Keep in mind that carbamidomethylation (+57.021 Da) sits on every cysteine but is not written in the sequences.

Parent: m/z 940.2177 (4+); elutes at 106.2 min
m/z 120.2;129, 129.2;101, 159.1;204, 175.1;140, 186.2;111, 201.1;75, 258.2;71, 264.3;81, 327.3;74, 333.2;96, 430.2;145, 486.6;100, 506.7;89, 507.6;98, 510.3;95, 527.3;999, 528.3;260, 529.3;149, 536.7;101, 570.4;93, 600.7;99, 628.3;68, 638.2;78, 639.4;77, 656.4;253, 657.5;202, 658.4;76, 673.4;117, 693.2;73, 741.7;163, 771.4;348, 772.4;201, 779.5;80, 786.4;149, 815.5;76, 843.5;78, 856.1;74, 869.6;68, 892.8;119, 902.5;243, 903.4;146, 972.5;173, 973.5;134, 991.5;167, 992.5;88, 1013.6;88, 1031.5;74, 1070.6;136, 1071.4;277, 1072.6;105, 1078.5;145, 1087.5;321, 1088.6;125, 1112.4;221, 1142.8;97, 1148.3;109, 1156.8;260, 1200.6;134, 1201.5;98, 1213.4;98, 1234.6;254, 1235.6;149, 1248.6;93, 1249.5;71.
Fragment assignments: y1 +R = 175.1; y3 +GT = 333.2; y4 +P = 430.2; y5 +P = 527.3; y5(2+) = 264.3; y6 +E = 656.4; y7 +D = 771.4; y8 +M = 902.5; y10 +GQ = 1087.5; y11 +F = 1234.6; b6 = 673.4; b7 +L = 786.4; b8 +W = 972.5; b9 +V = 1071.4; b10 +E = 1200.6; b12(2+) +LA = 693.2; b16(2+) = 892.8; b19(2+) +LKD = 1070.6; b21(2+) +TA = 1156.8; b22(2+) +L = 1213.4; b31(3+) = 1142.8; y5-NH3 = 510.3; y6-H2O = 638.2; immonium F = 120.2; immonium W = 159.1; y5 13C = 528.3; y7 13C = 772.4; y8 13C = 903.4; b8 13C = 973.5; b9 13C = 1072.6; y10 13C = 1088.6; b10 13C = 1201.5; y11 13C = 1235.6
Interpretation: TREGNDLWVELADANVLKDTALVFGQMDEPPGTR
Confidence: 0.99
PTMs: none | Calculated monoisotopic mass: 3756.8417 Da | Cleavages seen: 19 of 33 | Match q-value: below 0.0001 | Protein: ATP synthase subunit beta (atpD, A0R200) | Organism: Mycolicibacterium smegmatis | Observed mass: 3756.842 Da | Order not fixed by the main ion series: T1-D6, L11-A12, D13-V16, L17-D19, T20-A21, G25-Q26, G32-T33

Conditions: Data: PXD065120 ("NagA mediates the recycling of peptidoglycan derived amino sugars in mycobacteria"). The sample material stems from Mycolicibacterium smegmatis. Recorded for this sample: material: whole cells; medium: Middlebrook 7H9; time: mid-exponential phase (OD600 0.8); genotype: wild type. The enzyme used for digestion was trypsin. These spectra were measured on Orbitrap Fusion. Fragments were measured at unit resolution, so match them within 0.5 m/z.